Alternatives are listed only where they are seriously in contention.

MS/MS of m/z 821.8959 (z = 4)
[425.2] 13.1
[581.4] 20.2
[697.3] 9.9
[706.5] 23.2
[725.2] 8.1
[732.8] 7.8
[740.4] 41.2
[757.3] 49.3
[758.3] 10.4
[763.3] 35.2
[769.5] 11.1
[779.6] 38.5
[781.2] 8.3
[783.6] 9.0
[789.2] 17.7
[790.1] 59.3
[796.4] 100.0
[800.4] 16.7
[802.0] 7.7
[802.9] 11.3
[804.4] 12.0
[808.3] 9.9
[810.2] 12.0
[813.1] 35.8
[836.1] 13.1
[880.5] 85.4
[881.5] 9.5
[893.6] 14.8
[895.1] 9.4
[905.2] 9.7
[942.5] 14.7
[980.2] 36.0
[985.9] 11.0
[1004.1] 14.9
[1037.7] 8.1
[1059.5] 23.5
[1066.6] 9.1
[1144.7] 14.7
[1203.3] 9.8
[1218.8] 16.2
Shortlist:
1. (+229.16)-HLNATNDHNFATC(+57.02)TSGFTSVTN(+0.98)GFLATR [favoured, 75%]
Precursor neutral mass: 3283.554 Da
Annotated peaks: 697.3 b10^2, 732.8 b11^2, 740.4 b18^3, 769.5 b19^3, 779.6 y7, 783.6 b12^2, 880.5 y8 or b6, 893.6 b23^3, 905.2 b14-H2O^2, 980.2 b25^3, 985.9 b16^2, 1004.1 b26^3, 1037.7 b27^3, 1059.5 b17^2, 1066.6 y10, 1144.7 b19-H2O^2, 1203.3 y22^2 or b20^2

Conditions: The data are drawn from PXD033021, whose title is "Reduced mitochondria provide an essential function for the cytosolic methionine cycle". Material from Paratrimastix pyriformis was analysed. Sample conditions: material: cells; tmt channels: differential centrifugation subcellular fractions (LOPIT). Protease for the digest: trypsin. Instrument used: Orbitrap Fusion. Fragmentation used: CID. Fragment masses are of low resolution, good to about 0.5 m/z.